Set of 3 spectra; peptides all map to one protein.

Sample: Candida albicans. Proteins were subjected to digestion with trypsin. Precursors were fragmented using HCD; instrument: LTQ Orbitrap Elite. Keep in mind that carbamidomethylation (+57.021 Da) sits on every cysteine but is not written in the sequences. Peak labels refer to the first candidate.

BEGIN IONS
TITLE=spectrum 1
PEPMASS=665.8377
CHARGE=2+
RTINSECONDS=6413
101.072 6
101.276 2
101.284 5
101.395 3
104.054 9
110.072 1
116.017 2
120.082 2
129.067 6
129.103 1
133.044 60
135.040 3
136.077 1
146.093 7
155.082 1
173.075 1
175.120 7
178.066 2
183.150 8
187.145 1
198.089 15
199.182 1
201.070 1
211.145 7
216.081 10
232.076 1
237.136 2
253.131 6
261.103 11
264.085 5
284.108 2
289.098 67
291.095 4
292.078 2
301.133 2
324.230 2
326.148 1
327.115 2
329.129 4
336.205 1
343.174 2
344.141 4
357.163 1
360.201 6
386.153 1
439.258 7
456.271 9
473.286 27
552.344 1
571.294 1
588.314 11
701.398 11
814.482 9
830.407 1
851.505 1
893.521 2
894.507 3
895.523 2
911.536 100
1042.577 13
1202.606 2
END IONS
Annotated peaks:
mz,ion
175.120,y1
360.201,y3
473.286,y4
588.314,y5
701.398,y6
814.482,y7
911.536,y8
456.271,y8 2+
1042.577,y9
1202.606,y10
129.067,b2
289.098,b3
343.174,y3-NH3
893.521,y8-H2O
894.507,y8-NH3
101.072,a2
261.103,a3
183.150,int. PL-CO
211.145,int. PL
232.076,int. AC
264.085,int. CM-CO
292.078,int. CM
324.230,int. PLL
439.258,int. PLLD
552.344,int. PLLDL
104.054,Imm-M
133.044,Imm-C(cam)
Sequences that fit: {"GACMPLLDLGQR": "very strong"}

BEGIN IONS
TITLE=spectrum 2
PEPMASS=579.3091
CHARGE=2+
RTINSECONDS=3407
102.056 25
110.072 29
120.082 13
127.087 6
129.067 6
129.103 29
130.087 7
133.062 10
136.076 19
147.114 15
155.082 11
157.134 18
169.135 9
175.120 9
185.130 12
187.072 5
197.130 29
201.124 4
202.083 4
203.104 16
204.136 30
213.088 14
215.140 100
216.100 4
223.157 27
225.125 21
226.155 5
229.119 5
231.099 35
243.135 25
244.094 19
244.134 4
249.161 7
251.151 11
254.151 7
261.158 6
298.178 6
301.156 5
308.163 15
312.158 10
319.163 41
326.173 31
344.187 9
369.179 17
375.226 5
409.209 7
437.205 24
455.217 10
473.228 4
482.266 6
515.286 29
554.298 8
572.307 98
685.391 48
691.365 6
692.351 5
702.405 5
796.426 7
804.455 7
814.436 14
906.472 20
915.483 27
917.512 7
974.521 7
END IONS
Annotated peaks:
mz,ion
147.114,y1
204.136,y2
319.163,y3
515.286,y5
572.307,y6
685.391,y7
814.436,y8
915.483,y9
243.135,b2
344.187,b3
473.228,b4
129.103,y1-H2O
130.087,y1-NH3
301.156,y3-H2O
554.298,y6-H2O
796.426,y8-H2O
225.125,b2-H2O
326.173,b3-H2O
455.217,b4-H2O
102.056,a1
215.140,a2
127.087,int. GP-CO
155.082,int. GP
169.135,int. PV-CO
197.130,int. PV
203.104,int. TE-CO
213.088,int. TE-H2O
231.099,int. TE
254.151,int. GPV
312.158,int. PVD
369.179,int. GPVD
Sequences that fit: {"ELTEIGPVDGK": "very strong"}

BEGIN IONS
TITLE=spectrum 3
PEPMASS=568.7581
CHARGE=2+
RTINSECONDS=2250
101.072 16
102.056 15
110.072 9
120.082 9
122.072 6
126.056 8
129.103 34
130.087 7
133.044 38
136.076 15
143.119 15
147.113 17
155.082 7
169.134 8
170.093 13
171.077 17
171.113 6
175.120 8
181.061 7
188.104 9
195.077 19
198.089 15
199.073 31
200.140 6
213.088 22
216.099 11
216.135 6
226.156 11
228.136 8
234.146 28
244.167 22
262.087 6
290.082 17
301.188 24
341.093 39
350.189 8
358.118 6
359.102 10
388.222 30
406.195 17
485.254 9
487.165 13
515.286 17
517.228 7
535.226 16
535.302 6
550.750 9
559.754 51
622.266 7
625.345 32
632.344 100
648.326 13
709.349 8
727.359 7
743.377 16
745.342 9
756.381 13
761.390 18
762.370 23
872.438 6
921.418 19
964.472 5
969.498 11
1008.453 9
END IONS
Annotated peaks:
mz,ion
147.113,y1
244.167,y2
301.188,y3
388.222,y4
632.344,y6
761.390,y7
921.418,y8
1008.453,y9
216.099,b2
129.103,y1-H2O
130.087,y1-NH3
226.156,y2-H2O
743.377,y7-H2O
198.089,b2-H2O
199.073,b2-NH3
358.118,b3-H2O
359.102,b3-NH3
487.165,b4-H2O
101.072,a1
188.104,a2
559.754,parent-H2O 2+
155.082,int. GP
262.087,int. CE-CO
290.082,int. CE
102.056,Imm-E
120.082,Imm-F
133.044,Imm-C(cam)
Sequences that fit: {"QSCEPFSGPK": "very strong"}

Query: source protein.
Uncharacterized protein (CAALFM_C200400CA, A0A1D8PG37).

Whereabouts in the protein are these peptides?
GACMPLLDLGQR (68-79), ELTEIGPVDGK (204-214), QSCEPFSGPK (216-225).

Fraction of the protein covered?
The coverage comes to 33 of 243 residues, or 14%.